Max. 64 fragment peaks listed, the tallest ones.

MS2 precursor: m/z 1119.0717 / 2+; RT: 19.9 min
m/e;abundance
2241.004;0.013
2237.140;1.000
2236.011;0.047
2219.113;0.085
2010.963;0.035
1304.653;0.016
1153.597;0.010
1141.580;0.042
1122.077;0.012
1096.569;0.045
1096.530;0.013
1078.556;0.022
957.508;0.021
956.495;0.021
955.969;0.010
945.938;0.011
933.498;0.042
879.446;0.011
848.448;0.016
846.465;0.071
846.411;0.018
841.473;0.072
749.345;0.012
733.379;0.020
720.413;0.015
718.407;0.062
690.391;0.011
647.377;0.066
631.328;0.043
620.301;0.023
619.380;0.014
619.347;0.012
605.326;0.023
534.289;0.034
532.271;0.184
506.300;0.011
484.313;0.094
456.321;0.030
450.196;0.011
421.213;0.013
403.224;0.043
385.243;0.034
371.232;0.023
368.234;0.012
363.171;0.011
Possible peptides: {"LITGVYAQSYGQDPLVEEVR": "99%"}
PTMs: none | Molecular formula: C100H157N25O33 | Monoisotopic mass: 2236.1376 Da | Mass error: -3.9 ppm | Share of listed intensity explained: 77% | Source protein: methylmalonyl-CoA mutase (Amuc_1983, B2UNS8) | Residues whose order the peaks leave open: T3-G4, P14-V16, E18-R20
Peak annotations: 385.24: b4, 403.22: y3, 450.20: YAQS internal, 484.31: b5, 532.27: y4, 619.38: a6, 647.38: b6, 718.41: b7, 841.47: y7, 846.47: b8, 933.50: b9, 956.50: y8, 1078.56: b10-H2O, 1096.57: b10, 1141.58: y10, 1153.60: b11, 1304.65: y11, 2010.96: y18, 2237.14: p

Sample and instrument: The sample was taken from Akkermansia muciniphila ATCC BAA-835. Conditions of this sample: strain: ATCC BAA-835; treatment: monoculture; medium: BHI base medium; material: cell pellet; time: 24 h. Protein cleavage by trypsin. Instrument: timsTOF Pro.